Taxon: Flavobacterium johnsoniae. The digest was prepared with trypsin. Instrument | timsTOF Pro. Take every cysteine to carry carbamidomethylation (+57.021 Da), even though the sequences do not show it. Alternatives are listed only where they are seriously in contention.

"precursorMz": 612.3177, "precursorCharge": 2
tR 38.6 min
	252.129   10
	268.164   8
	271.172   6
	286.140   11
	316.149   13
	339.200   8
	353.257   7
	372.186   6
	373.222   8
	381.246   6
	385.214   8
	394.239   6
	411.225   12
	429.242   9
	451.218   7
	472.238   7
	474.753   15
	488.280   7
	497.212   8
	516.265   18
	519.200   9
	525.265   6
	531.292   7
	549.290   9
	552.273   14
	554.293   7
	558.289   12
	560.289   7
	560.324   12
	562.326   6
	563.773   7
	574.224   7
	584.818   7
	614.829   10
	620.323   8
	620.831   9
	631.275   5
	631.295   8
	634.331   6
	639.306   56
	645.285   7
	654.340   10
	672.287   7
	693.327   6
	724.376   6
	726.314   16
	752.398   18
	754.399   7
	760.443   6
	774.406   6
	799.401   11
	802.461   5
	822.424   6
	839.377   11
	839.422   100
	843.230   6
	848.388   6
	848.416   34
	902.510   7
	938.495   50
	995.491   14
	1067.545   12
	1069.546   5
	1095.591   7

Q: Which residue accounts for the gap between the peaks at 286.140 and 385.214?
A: Measured gap 99.074 versus residue mass 99.068: a match to valine (V).

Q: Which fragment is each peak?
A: 552.273 [y4]; 639.306 [y5 +S]; 752.398 [y6 +L]; 839.422 [y7 +S]; 938.495 [y8 +V]; 1067.545 [y9 +E]; 286.140 [b3 +GVE]; 385.214 [b4 +V]; 472.238 [b5 +S]; 372.186 [y3-NH3]; 525.265 [y9-H2O 2+]; 654.340 [b7-H2O]; 316.149 [internal-EVS]; 451.218 [internal-SLSY]

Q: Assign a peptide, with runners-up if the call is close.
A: GVEVSLSYQNK
Confidence: very high, 99%

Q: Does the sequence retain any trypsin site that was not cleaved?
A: Missed cleavages: none.

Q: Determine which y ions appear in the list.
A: y4, y5, y6, y7, y8 and y9.

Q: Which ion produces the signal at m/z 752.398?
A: Peak at m/z 752.398, assigned y6: the last 6 residues (LSYQNK), charge 1+.